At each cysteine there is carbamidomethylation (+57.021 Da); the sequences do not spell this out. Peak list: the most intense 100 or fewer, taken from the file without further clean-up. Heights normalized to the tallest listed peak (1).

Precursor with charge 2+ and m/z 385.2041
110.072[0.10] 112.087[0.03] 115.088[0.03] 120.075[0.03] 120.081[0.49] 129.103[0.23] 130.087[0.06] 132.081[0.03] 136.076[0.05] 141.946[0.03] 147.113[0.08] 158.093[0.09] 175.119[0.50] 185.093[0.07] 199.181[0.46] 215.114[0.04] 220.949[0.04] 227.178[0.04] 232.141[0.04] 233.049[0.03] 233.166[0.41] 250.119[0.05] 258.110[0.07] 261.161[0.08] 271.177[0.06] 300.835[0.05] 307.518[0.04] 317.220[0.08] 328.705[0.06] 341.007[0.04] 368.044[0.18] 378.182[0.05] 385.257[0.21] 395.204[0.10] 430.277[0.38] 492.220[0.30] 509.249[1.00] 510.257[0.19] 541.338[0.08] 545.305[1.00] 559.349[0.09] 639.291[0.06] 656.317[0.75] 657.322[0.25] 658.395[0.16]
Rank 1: IFNYGR
Probability correct: 0.99
Modifications: none
Matched intensity: 54%
Measured neutral mass: 768.394 Da
Order taken from the database: none
Ions assigned: {"112.087": "immonium R-NH3", "120.081": "immonium F", "136.076": "immonium Y", "158.093": "y1-NH3+", "175.119": "y1+", "215.114": "y2-NH3+", "232.141": "y2+", "233.166": "a2+", "261.161": "b2+", "378.182": "y3-NH3+", "395.204": "y3+", "492.220": "y4-NH3+", "509.249": "y4+", "510.257": "y4+ M+1", "639.291": "y5-NH3+", "656.317": "y5+", "657.322": "y5+ M+1"}

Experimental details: Organism: Homo sapiens. Method used for fragmentation: HCD.